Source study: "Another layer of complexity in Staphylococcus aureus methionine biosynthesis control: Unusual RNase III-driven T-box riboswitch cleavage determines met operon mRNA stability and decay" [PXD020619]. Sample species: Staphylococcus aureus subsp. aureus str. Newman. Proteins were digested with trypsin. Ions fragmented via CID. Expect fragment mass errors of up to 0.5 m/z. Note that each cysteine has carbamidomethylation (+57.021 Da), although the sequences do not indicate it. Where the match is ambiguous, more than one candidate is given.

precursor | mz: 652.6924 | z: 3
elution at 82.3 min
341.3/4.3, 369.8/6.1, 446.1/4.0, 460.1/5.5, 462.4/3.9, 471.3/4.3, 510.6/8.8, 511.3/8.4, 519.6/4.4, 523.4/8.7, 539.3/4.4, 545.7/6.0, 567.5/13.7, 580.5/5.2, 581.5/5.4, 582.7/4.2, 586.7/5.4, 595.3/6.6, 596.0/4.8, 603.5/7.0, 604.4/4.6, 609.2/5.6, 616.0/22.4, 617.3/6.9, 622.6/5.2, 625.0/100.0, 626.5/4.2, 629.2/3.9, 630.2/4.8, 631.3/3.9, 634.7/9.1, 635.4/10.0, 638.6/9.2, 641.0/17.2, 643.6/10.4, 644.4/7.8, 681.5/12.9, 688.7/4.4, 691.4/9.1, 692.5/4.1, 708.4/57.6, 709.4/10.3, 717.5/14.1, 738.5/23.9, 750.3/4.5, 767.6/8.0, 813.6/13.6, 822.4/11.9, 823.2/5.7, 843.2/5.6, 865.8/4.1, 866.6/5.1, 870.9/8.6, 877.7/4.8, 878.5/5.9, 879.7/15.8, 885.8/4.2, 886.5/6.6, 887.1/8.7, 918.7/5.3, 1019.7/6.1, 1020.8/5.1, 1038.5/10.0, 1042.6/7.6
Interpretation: VVNPLGQPIDGQGPINTTK[Label:13C(6)15N(2)] (secure, 99%)
Modifications: a heavy SILAC label on K19
Elemental formula: C79[13C]6H142N22[15N]2O28
Error: -0.7 ppm
Intensity explained: 57%
Bond coverage: 11 of 18
Precursor neutral mass: 1955.055 Da
Ions assigned:
341.3/4.3 = n/a, 369.8/6.1 = n/a, 446.1/4.0 = n/a, 460.1/5.5 = n/a, 462.4/3.9 = y(9)^2, 471.3/4.3 = y(4), 510.6/8.8 = n/a, 511.3/8.4 = n/a, 519.6/4.4 = n/a, 523.4/8.7 = b(5), 539.3/4.4 = n/a, 545.7/6.0 = n/a, 567.5/13.7 = y(11)-H2O^2, 580.5/5.2 = b(6), 581.5/5.4 = n/a, 582.7/4.2 = n/a, 586.7/5.4 = n/a, 595.3/6.6 = n/a, 596.0/4.8 = n/a, 603.5/7.0 = n/a, 604.4/4.6 = n/a, 609.2/5.6 = n/a, 616.0/22.4 = y(12)-H2O^2, 617.3/6.9 = n/a, 622.6/5.2 = n/a, 625.0/100.0 = y(12)^2, 626.5/4.2 = n/a, 629.2/3.9 = n/a, 630.2/4.8 = n/a, 631.3/3.9 = n/a, 634.7/9.1 = n/a, 635.4/10.0 = n/a, 638.6/9.2 = b(13)^2, 641.0/17.2 = n/a, 643.6/10.4 = n/a, 644.4/7.8 = n/a, 681.5/12.9 = y(6), 688.7/4.4 = n/a, 691.4/9.1 = b(7)-NH3, 692.5/4.1 = b(7)-NH3 isotope, 708.4/57.6 = b(7), 709.4/10.3 = b(7) isotope, 717.5/14.1 = y(14)^2, 738.5/23.9 = y(7), 750.3/4.5 = n/a, 767.6/8.0 = n/a, 813.6/13.6 = y(16)-H2O^2, 822.4/11.9 = y(16)^2, 823.2/5.7 = n/a, 843.2/5.6 = n/a, 865.8/4.1 = n/a, 866.6/5.1 = y(8), 870.9/8.6 = n/a, 877.7/4.8 = n/a, 878.5/5.9 = n/a, 879.7/15.8 = y(17)^2, 885.8/4.2 = n/a, 886.5/6.6 = n/a, 887.1/8.7 = n/a, 918.7/5.3 = b(9), 1019.7/6.1 = n/a, 1020.8/5.1 = n/a, 1038.5/10.0 = y(10), 1042.6/7.6 = n/a